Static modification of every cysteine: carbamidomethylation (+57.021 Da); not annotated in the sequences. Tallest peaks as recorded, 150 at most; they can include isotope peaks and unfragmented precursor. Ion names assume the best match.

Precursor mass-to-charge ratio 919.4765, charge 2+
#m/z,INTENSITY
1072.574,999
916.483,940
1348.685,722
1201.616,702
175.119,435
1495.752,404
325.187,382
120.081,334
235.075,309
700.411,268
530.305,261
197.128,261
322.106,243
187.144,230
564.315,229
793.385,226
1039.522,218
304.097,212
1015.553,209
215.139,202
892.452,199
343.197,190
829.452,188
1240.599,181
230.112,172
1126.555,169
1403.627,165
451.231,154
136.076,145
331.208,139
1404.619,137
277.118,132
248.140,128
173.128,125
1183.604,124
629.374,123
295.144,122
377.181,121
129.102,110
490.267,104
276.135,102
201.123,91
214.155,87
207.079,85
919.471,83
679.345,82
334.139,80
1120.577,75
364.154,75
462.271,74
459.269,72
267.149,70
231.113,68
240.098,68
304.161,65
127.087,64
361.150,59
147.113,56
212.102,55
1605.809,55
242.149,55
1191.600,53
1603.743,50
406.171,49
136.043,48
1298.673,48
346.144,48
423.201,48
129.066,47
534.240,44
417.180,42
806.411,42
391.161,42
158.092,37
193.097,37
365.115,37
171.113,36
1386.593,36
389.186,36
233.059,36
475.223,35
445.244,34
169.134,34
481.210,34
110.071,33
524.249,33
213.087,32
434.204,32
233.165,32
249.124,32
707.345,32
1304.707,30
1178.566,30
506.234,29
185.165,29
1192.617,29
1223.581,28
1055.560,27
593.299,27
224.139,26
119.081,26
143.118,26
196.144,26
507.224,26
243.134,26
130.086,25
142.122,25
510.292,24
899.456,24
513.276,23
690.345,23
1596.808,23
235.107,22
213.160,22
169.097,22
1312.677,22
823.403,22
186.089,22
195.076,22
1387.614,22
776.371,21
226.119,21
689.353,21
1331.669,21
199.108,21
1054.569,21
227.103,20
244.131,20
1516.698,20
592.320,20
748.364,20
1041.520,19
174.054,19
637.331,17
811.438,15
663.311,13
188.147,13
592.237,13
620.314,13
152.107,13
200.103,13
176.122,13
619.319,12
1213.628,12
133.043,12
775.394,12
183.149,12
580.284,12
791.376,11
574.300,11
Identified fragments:
m/z 1072.574: y11+
m/z 916.483: y9+
m/z 1348.685: y13+
m/z 1201.616: y12+
m/z 175.119: y1+
m/z 1495.752: y14+
m/z 325.187: b3-H2O+
m/z 120.081: F immonium
m/z 700.411: y7+
m/z 530.305: y5+
m/z 197.128: b2-H2O+
m/z 187.144: a2+
m/z 1015.553: y10+
m/z 215.139: b2+
m/z 343.197: b3+
m/z 829.452: y8+
m/z 230.112: int. TQ
m/z 331.208: y3+
m/z 277.118: int. FE
m/z 248.140: int. QF-CO
m/z 1183.604: y12-H2O+
m/z 629.374: y6+
m/z 295.144: int. FF
m/z 377.181: int. TQF
m/z 490.267: b4+
m/z 276.135: int. QF
m/z 919.471: prec++
m/z 334.139: int. FEG
m/z 462.271: a4+
m/z 459.269: y4+
m/z 267.149: int. FF-CO
m/z 231.113: int. TQ isotope
m/z 212.102: int. TQ-H2O
m/z 1605.809: y15-H2O+
m/z 242.149: int. AVA
m/z 423.201: int. QFF
m/z 158.092: y1-NH3+
m/z 171.113: int. AV
m/z 481.210: int. FFEG
m/z 524.249: int. TQFF
m/z 249.124: int. FE-CO
m/z 143.118: int. AV-CO
m/z 899.456: y9-NH3+
m/z 513.276: y5-NH3+
m/z 823.403: b7+
m/z 186.089: int. QG
m/z 226.119: int. GVS-H2O
m/z 1331.669: y13-NH3+
m/z 1054.569: y11-H2O+
m/z 244.131: int. GVS
m/z 748.364: b6-H2O+
m/z 637.331: b5+
m/z 811.438: y8-H2O+
m/z 188.147: a2+ isotope
m/z 620.314: b5-NH3+
m/z 200.103: int. AQ
m/z 176.122: y1+ isotope
m/z 619.319: b5-H2O+
Top candidate: LTQFFEGVSEAVAQGVR
How sure: secure, 99%
Chemical formula: C82H128N22O26 | Monoisotopic mass: 1836.9370 Da | Mass error: +0.8 ppm | Backbone bonds with an ion: 14 of 16 | Neutral mass: 1836.938 Da | Order not fixed by the main ion series: L1-T2, G15-V16

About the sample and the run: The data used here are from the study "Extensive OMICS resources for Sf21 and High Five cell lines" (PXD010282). The study covers Spodoptera frugiperda and Trichoplusia ni. Sample conditions: strain: Sf21; material: cells; extract: tryptic peptides, high pH reversed-phase prefractionated; method: MaxQuant Andromeda peak list, HCD FTMS. The protein sample was treated with trypsin for digestion. These are deconvoluted peaks, so an ion of higher charge, the precursor included, can appear at its 1+ m/z.